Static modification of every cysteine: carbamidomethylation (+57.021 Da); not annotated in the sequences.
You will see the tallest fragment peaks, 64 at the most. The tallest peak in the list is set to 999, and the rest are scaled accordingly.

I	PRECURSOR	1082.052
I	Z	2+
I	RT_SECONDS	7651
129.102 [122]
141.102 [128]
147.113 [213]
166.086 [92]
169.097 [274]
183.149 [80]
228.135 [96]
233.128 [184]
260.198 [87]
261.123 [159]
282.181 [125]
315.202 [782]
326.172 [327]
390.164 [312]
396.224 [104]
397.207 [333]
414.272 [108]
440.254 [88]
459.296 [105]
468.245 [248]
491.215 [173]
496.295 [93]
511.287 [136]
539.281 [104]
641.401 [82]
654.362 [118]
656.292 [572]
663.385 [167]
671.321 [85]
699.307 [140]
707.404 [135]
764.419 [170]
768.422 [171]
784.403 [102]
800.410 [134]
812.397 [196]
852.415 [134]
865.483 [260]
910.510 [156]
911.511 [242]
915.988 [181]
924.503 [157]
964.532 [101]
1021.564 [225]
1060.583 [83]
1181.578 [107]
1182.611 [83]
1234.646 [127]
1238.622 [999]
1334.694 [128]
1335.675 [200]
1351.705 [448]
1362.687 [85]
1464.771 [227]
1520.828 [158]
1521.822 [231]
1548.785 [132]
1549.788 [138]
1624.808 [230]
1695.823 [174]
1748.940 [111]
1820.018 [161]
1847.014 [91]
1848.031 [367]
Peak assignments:
1238.62: y13
1351.71: y14
397.21: b4
326.17: internal-PLD
169.10: b2
865.48: y9
468.25: b5
1624.81: y16
1464.77: y15
1021.56: y11
147.11: y1
812.40: b8
1695.82: y17
764.42: y8
663.39: y7
699.31: b7
511.29: y11++
141.10: a2
1334.69: y14-NH3
282.18: b3
129.10: y1-H2O
1181.58: y12
459.30: y5
539.28: b6
784.40: a8
964.53: y10
260.20: y2
671.32: a7
Leading candidate: APLDAACLLGCGVTTGFGAALK
Conf.: 99%
Intensity explained: 49%
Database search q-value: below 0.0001
Precursor neutral mass: 2162.089 Da
Residues the ladder does not order: A1-P2, G16-F17, G18-A20

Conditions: Protease used: trypsin. The experiment used HCD for fragmentation.